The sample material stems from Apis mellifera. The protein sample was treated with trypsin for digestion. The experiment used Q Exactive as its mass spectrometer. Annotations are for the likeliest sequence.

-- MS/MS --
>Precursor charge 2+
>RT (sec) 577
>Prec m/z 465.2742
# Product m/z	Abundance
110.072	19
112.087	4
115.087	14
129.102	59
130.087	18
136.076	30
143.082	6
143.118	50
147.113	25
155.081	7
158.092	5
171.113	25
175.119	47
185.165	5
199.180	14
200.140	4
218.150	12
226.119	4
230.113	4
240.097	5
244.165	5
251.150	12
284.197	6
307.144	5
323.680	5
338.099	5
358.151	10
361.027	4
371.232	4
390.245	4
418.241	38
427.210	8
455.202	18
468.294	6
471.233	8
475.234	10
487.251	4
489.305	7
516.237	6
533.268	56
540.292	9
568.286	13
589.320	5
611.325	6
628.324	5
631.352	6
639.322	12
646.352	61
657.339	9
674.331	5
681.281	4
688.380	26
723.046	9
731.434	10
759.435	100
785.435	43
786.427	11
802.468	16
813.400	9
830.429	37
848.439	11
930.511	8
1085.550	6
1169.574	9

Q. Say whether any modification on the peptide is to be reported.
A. Nope.

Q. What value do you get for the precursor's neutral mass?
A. The value is 928.534 Da, the product of (m/z − 1.00728) and 2.

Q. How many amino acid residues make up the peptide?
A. Number of residues: 8.

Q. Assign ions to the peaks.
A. 175.12 is y1 +R, 418.24 is y3 +KD, 533.27 is y4 +D, 646.35 is y5 +I, 323.68 is y5++, 759.44 is y6 +L, 171.11 is b2 +AV, 284.20 is b3 +L, 158.09 is y1-NH3, 516.24 is y4-NH3, 143.12 is a2, 112.09 is imm(R-NH3)

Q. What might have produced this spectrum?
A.
#1 AVLIDKDR (confident, 98%)

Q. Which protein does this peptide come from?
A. 3-hydroxyisobutyryl-CoA hydrolase, mitochondrial (412796, A0A7M7GYA0), residues 392 to 399.

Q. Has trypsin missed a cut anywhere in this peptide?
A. The enzyme failed to cut after K6, giving a count of 1.

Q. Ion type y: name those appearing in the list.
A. y1, y3, y4, y5 and y6.